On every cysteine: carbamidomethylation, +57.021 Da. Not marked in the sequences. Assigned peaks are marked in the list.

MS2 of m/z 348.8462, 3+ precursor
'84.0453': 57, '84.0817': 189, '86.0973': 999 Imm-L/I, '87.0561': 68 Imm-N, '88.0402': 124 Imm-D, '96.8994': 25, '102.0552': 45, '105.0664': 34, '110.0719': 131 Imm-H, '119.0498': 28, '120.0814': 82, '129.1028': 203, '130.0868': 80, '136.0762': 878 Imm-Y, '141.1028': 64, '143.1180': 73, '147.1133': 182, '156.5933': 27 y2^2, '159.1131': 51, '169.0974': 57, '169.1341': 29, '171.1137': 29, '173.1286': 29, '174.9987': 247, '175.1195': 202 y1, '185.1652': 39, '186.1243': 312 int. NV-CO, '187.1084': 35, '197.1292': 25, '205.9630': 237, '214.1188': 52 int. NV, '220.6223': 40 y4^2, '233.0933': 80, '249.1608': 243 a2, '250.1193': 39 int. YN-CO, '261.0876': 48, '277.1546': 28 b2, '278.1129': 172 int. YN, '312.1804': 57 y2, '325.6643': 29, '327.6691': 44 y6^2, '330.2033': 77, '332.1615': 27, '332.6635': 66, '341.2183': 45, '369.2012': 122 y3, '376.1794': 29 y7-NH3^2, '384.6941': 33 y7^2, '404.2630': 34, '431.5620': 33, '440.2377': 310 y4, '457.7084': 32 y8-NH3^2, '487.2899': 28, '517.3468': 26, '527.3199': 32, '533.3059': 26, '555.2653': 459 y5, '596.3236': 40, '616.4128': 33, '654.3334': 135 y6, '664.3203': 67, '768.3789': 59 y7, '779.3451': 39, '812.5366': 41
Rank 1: LYNVDAGHR
How sure: confident, 99%
Modified residues: none; Molecular formula: C45H69N15O14; Calculated monoisotopic mass: 1043.5148 Da; Error: +1.8 ppm; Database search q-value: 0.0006; Termini: one end was not made by the enzyme; Residues whose order the peaks leave open: L1-Y2

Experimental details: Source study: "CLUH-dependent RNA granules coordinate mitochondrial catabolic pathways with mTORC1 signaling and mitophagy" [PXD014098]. Sample origin: Mus musculus. Recorded for this sample: material: primary hepatocytes; genotype: liver-specific Cluh knockout. enzyme=trypsin. Run on Q Exactive, fragmented with HCD.